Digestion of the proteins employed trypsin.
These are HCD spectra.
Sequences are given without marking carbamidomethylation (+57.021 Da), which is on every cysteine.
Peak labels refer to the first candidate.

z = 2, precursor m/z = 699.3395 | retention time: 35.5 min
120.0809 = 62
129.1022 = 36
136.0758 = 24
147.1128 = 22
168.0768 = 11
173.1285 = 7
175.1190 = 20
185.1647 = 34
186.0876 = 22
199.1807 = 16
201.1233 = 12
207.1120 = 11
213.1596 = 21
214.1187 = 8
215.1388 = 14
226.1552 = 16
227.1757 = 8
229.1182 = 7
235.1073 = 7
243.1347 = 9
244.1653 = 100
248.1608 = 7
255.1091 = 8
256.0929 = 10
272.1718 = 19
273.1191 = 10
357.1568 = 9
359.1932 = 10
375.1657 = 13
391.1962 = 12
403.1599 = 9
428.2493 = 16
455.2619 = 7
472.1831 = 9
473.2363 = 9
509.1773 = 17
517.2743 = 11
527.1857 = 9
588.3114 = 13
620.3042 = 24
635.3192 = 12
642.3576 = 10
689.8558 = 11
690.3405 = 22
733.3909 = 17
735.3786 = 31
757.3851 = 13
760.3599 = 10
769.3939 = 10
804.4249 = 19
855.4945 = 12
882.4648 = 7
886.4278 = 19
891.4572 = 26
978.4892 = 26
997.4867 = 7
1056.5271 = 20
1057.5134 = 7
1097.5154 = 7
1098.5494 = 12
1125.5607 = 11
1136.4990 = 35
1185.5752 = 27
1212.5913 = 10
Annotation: 147.1128 (y1 +K) | 244.1653 (y2 +P) | 359.1932 (y3 +D) | 473.2363 (y4 +N) | 620.3042 (y5 +F) | 733.3909 (y6 +L) | 804.4249 (y7 +A) | 891.4572 (y8 +S) | 978.4892 (y9 +S) | 1125.5607 (y10 +F) | 1212.5913 (y11 +S) | 186.0876 (b2 +QG) | 273.1191 (b3 +S) | 129.1022 (y1-H2O) | 226.1552 (y2-H2O) | 168.0768 (b2-H2O) | 255.1091 (b3-H2O) | 256.0929 (b3-NH3) | 403.1599 (b4-NH3) | 760.3599 (b8-H2O) | 1136.4990 (b11-H2O) | 690.3405 (parent-H2O++) | 207.1120 (int. SF-CO) | 235.1073 (int. SF) | 120.0809 (imm. F)
Sequence: QGSFSSALFNDPK (99%)
PTMs: none | Chemical formula: C62H92N16O21 | Cleavages seen: 11 of 12 | Measured neutral mass: 1396.664 Da